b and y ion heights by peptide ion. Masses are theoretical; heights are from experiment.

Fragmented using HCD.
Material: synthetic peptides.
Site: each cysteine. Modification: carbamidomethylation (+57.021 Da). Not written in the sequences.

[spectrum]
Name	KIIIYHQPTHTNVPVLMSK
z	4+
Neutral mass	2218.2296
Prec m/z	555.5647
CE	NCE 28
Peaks
147.113 [8.22] "y1"; 234.145 [15.37] "y2"; 242.186 [2.19] "b2"; 337.699 [31.98] "y6²⁺";
355.270 [2.01] "b3"; 365.185 [11.88] "y3"; 384.742 [8.34] "b6²⁺"; 444.919 [6.29] "b11³⁺";
448.771 [16.53] "b7²⁺"; 468.354 [3.08] "b4"; 478.269 [15.87] "y4"; 482.933 [30.59] "b12³⁺";
515.956 [16.31] "b13³⁺"; 530.280 [5.55] "y14³⁺"; 563.308 [6.60] "y10²⁺"; 577.338 [9.41] "y5";
584.635 [2.60] "y15³⁺"; 616.351 [6.97] "b10²⁺"; 622.329 [14.88] "y16³⁺"; 631.418 [9.45] "b5";
660.024 [28.64] "y17³⁺"; 662.358 [28.22] "y12²⁺"; 674.391 [100.00] "y6"; 691.715 [6.59] "b18³⁺";
697.719 [17.43] "y18³⁺"; 723.896 [17.92] "b12²⁺"; 726.387 [6.38] "y13²⁺"; 768.477 [9.76] "b6";
773.430 [24.23] "b13²⁺"; 794.917 [7.29] "y14²⁺"; 871.491 [7.67] "b15²⁺"; 876.448 [12.35] "y15²⁺";
887.502 [10.76] "y8"; 928.033 [3.51] "b16²⁺"; 932.991 [5.96] "y16²⁺"; 988.550 [2.95] "y9"

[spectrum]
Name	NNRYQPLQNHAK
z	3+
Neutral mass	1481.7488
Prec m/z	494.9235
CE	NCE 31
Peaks
147.113 [18.95] "y1"; 218.150 [10.42] "y2"; 229.093 [4.59] "b2"; 274.632 [10.58] "b4²⁺";
338.662 [31.15] "b5²⁺"; 355.209 [17.32] "y3"; 385.194 [20.29] "b3"; 387.188 [19.79] "b6²⁺";
404.227 [40.94] "y7²⁺"; 443.730 [6.63] "b7²⁺"; 469.252 [22.83] "y4"; 548.258 [47.90] "b4";
597.310 [67.43] "y5"; 627.839 [5.11] "y10²⁺"; 676.316 [100.00] "b5"; 684.860 [17.90] "y11²⁺";
710.394 [28.20] "y6"; 807.447 [99.56] "y7"; 886.453 [7.65] "b7"

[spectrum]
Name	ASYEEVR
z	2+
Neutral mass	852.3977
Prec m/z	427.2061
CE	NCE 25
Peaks
159.076 [27.51] "b2"; 175.119 [6.11] "y1"; 274.187 [15.92] "y2"; 322.140 [1.17] "b3";
348.172 [45.61] "y5²⁺"; 391.688 [8.29] "y6²⁺"; 403.230 [37.06] "y3"; 451.182 [1.16] "b4";
532.273 [79.74] "y4"; 580.225 [0.32] "b5"; 679.293 [0.21] "b6"; 695.336 [100.00] "y5";
782.368 [32.25] "y6"

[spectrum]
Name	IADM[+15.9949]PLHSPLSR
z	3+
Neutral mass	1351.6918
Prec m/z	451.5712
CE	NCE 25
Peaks
175.119 [0.89] "y1"; 185.128 [10.83] "b2"; 236.648 [0.65] "y4²⁺"; 262.151 [0.65] "y2";
280.164 [0.35] "y5²⁺"; 300.155 [1.62] "b3"; 348.693 [2.85] "y6²⁺"; 375.235 [0.29] "y3";
397.697 [1.23] "b7²⁺"; 405.235 [0.58] "y7²⁺"; 441.213 [0.86] "b8²⁺"; 447.191 [1.25] "b4";
453.761 [19.47] "y8²⁺"; 472.288 [7.31] "y4"; 527.279 [14.73] "y9²⁺"; 544.244 [1.02] "b5";
546.281 [0.58] "b10²⁺"; 559.320 [10.03] "y5"; 584.793 [55.47] "y10²⁺"; 589.797 [0.62] "b11²⁺";
620.311 [100.00] "y11²⁺"; 696.379 [9.27] "y6"; 809.463 [1.34] "y7"; 906.516 [10.44] "y8"

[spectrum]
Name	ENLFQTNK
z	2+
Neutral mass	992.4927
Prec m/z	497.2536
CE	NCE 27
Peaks
147.113 [13.22] "y1"; 244.093 [37.60] "b2"; 261.156 [17.46] "y2"; 319.169 [3.29] "y5²⁺";
357.177 [8.43] "b3"; 362.203 [40.53] "y3"; 375.711 [8.39] "y6²⁺"; 432.732 [1.46] "y7²⁺";
490.262 [58.40] "y4"; 637.330 [100.00] "y5"; 750.414 [33.69] "y6"; 847.394 [3.36] "b7";
864.457 [6.00] "y7"